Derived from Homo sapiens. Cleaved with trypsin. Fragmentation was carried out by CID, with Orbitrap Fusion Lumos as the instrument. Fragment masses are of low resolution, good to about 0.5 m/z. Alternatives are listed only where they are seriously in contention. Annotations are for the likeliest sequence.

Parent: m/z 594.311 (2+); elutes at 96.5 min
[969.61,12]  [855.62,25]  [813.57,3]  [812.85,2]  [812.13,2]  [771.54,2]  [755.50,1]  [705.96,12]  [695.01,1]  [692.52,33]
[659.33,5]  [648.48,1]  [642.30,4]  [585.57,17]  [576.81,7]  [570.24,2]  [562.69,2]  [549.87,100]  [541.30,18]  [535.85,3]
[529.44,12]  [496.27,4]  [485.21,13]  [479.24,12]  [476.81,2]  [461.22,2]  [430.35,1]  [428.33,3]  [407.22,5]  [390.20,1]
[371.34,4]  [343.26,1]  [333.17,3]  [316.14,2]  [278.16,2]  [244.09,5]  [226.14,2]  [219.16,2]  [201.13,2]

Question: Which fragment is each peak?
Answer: y2 +EA (219.16) | y3 +N (333.17) | y4 +Y (496.27) | y5 +Y (659.33) | b3 +(tmt)-ISV (529.44) | b4 +Y (692.52) | b5 +Y (855.62) | b6 +N (969.61) | y4-NH3 (479.24) | y5-NH3 (642.30) | p-H2O++ (585.57)

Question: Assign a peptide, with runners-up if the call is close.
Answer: (tmt)-ISVYYNEA
Confidence in the match: very high, 99%